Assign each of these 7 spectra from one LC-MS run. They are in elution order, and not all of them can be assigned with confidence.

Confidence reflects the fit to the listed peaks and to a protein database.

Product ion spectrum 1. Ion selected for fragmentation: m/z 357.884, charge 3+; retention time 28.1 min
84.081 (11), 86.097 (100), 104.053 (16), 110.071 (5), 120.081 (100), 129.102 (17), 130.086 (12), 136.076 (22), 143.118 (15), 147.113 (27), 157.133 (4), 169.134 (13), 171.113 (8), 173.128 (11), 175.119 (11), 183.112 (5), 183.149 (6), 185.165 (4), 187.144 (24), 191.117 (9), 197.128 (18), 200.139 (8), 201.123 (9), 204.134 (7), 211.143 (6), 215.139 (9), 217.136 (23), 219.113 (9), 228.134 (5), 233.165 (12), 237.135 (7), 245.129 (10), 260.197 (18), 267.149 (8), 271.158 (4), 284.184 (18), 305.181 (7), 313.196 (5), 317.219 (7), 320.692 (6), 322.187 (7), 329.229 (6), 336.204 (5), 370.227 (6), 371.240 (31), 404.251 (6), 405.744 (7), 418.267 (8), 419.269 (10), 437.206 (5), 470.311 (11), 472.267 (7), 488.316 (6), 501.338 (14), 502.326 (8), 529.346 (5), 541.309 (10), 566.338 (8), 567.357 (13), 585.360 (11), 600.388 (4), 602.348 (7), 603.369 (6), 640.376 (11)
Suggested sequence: LFAVVHVTGK selected as M+1 (confidence 0.99)
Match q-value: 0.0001
Neutral mass: 1070.630 Da (M+1 peak)
Peak annotations: 84.081 imm(K-NH3); 86.097 imm(L/I); 110.071 imm(H); 120.081 imm(F); 129.102 y1-H2O; 130.086 y1-NH3; 147.113 y1; 204.134 y2; 233.165 a2; 271.158 y5²⁺; 305.181 y3; 320.692 y6²⁺; 336.204 internal VVH; 370.227 y7²⁺; 404.251 y4; 405.744 y8²⁺; 541.309 y5; 640.376 y6

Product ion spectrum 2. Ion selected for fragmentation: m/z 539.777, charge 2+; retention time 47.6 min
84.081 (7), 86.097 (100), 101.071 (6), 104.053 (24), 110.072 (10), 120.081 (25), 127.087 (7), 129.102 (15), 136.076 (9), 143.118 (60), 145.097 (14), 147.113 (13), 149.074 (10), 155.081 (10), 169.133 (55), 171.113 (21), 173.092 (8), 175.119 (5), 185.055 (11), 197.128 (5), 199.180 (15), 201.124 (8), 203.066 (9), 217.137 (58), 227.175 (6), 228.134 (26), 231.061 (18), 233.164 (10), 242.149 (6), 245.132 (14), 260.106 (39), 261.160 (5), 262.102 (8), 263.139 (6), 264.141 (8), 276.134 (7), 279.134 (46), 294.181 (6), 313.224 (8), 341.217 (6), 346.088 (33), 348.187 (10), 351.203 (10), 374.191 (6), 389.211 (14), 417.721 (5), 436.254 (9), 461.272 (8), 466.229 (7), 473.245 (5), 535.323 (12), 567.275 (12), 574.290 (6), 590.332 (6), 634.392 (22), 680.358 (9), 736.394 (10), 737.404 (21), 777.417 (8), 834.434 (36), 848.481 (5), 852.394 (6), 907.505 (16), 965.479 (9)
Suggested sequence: DDDVVVAAFK (confidence 0.95)
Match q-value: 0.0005
Neutral mass: 1077.539 Da
Peak annotations: 84.081 imm(K-NH3); 120.081 imm(F); 129.102 y1-H2O; 147.113 y1; 203.066 a2; 231.061 b2; 294.181 y2; 346.088 b3; 436.254 y4; 535.323 y5; 634.392 y6; 848.481 y8

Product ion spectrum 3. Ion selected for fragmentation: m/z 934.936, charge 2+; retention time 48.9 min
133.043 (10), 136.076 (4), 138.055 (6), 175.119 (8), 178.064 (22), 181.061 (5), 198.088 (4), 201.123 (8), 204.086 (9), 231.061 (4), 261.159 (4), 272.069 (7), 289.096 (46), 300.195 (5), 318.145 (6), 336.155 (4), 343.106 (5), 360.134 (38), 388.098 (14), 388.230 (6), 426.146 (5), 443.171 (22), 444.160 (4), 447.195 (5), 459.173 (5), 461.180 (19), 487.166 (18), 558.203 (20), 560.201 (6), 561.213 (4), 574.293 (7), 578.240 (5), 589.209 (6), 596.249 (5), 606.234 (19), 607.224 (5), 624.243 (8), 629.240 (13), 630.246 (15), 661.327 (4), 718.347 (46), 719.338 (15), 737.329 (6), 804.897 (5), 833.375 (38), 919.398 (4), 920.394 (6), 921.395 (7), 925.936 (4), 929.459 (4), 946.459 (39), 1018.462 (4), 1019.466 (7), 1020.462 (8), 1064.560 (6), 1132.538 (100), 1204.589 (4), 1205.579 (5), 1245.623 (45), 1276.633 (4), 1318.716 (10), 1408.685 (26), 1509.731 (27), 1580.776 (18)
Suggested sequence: no reliable match
Neutral mass: 1867.857 Da

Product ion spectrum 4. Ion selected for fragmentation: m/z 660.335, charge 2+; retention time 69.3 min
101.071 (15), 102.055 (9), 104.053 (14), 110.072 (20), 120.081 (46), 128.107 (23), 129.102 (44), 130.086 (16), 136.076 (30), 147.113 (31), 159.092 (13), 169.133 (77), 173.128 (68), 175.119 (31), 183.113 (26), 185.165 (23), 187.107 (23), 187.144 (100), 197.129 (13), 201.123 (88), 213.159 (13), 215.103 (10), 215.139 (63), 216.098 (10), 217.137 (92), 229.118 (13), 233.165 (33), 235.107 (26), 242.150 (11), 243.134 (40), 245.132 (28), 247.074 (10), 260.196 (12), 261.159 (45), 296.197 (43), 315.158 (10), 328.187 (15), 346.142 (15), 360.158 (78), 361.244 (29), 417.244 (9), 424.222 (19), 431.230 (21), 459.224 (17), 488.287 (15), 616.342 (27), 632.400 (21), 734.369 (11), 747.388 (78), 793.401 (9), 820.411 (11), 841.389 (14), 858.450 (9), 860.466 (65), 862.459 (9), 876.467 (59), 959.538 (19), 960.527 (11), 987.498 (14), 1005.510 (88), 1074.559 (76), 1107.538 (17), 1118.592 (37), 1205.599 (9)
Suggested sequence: LMDVLMQAIER selected as M+1 (confidence 0.50); else none of these (confidence 0.50)
Neutral mass: 1318.655 Da (M+1 peak)
Peak annotations: 101.071 imm(Q); 102.055 imm(E); 104.053 imm(M); 175.119 y1; 217.137 a2; 245.132 b2; 328.187 internal DVL; 346.142 internal MDV; 360.158 b3; 417.244 y3; 431.230 a4; 459.224 b4; 488.287 y4; 616.342 y5; 747.388 y6; 860.466 y7; 959.538 y8; 1074.559 y9; 1205.599 y10

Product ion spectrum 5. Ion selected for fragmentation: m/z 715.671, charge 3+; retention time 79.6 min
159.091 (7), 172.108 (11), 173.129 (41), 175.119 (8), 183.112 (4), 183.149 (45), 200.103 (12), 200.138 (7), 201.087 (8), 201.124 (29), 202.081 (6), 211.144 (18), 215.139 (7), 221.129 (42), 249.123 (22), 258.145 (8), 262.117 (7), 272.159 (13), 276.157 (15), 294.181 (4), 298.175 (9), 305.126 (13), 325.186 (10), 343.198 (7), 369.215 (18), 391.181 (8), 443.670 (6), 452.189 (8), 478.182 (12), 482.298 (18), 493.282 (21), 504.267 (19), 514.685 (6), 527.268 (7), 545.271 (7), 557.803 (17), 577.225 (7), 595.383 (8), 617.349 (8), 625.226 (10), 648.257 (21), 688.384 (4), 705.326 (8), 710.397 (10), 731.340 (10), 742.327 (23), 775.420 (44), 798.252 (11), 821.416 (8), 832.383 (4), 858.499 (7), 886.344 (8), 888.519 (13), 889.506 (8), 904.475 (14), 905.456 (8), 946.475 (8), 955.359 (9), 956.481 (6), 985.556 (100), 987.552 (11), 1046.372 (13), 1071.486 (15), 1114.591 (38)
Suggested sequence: TFTDC(cam)FNC(cam)LPISAIIDEK selected as M+1 (confidence 0.99)
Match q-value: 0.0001
Neutral mass: 2143.991 Da (M+1 peak)
Peak annotations: 221.129 a2; 249.123 b2; 258.145 y2-H2O; 272.159 internal ISA; 276.157 y2; 298.175 internal PIS; 369.215 internal PISA; 391.181 y3; 482.298 internal PISAI; 493.282 y9²⁺; 504.267 y4; 595.383 internal PISAII; 617.349 y5; 625.226 b5; 688.384 y6; 775.420 y7; 886.344 b7; 985.556 y9; 1046.372 b8

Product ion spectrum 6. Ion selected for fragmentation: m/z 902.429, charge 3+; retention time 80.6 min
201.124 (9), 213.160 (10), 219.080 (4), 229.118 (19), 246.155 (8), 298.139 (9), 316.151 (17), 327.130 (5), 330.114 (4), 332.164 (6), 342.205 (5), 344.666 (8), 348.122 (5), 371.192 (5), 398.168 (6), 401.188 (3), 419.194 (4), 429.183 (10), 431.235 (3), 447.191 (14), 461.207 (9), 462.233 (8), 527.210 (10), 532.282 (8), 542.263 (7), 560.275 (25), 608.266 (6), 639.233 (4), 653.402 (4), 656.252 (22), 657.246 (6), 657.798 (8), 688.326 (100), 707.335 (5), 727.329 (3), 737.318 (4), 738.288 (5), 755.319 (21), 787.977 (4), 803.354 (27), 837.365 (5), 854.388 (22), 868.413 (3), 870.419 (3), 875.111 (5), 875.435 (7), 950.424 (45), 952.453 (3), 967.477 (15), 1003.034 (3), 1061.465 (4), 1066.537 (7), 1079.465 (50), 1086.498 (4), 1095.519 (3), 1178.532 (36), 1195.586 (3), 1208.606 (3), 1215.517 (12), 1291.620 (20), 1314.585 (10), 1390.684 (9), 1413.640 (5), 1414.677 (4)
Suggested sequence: VESMIPDNAEEVVLVEFDPESEAR selected as M+1 (confidence 0.99)
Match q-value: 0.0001
Neutral mass: 2704.265 Da (M+1 peak)
Peak annotations: 201.124 a2; 213.160 internal VL; 219.080 internal SM; 229.118 b2; 246.155 y2; 298.139 b3-H2O; 316.151 b3; 327.130 internal PDN; 330.114 internal ESM-H2O; 332.164 internal SMI; 342.205 internal LVE; 344.666 y6²⁺; 348.122 internal ESM; 398.168 internal PDNA; 419.194 a4; 429.183 b4-H2O; 447.191 b4; 461.207 internal ESMI; 462.233 y4; 527.210 internal PDNAE; 532.282 a5; 542.263 b5-H2O; 560.275 b5; 656.252 internal PDNAEE; 688.326 y6; 803.354 y7; 950.424 y8; 1061.465 y9-H2O; 1079.465 y9; 1178.532 y10; 1215.517 b11; 1291.620 y11; 1314.585 b12; 1390.684 y12; 1413.640 b13

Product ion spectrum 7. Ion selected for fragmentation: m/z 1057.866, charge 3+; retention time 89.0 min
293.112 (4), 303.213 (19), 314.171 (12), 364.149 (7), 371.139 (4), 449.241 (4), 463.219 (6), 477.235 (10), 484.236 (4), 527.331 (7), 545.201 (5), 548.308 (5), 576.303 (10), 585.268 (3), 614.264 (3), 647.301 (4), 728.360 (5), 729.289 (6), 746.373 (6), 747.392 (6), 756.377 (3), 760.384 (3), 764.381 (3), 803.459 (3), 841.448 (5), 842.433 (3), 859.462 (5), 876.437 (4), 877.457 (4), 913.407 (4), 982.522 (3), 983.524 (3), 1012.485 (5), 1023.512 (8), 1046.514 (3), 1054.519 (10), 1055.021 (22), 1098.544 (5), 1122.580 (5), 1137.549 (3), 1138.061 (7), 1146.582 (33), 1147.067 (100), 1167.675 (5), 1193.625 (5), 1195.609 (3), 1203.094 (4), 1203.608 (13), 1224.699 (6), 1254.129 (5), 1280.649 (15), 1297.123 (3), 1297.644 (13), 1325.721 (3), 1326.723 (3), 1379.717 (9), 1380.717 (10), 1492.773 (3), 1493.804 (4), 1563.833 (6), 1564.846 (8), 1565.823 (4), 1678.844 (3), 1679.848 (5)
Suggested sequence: LAEYVSTLPSPSN(deam)MDALVSAVFESLEDKR selected as M+2 (confidence 0.90)
Neutral mass: 3170.576 Da (M+2 peak)
Peak annotations: 293.112 internal EY; 303.213 y2; 314.171 b3; 364.149 internal AEY; 449.241 a4; 463.219 internal AEYV; 477.235 b4; 548.308 a5; 576.303 b5; 746.373 b7-H2O; 747.392 y6; 764.381 b7; 859.462 b8-H2O; 876.437 y7; 877.457 b8; 1023.512 y8; 1046.514 y19-NH3²⁺; 1055.021 y19²⁺; 1098.544 y20²⁺; 1122.580 y9; 1138.061 y21-H2O²⁺; 1147.067 y21²⁺; 1193.625 y10; 1203.608 y22²⁺; 1254.129 y23²⁺; 1280.649 y11; 1297.644 y24²⁺; 1379.717 y12; 1380.717 y12 13C; 1492.773 y13; 1563.833 y14; 1564.846 y14 13C; 1678.844 y15; 1679.848 y15 13C

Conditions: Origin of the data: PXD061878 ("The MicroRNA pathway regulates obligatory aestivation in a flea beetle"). The origin of the sample is Psylliodes chrysocephalus. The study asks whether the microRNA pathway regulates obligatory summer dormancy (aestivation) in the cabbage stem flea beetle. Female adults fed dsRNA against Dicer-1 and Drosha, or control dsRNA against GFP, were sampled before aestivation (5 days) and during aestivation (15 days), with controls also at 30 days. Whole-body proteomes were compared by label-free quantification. The peptides come from proteins digested with trypsin. Spectra from Q Exactive, fragmentation method HCD.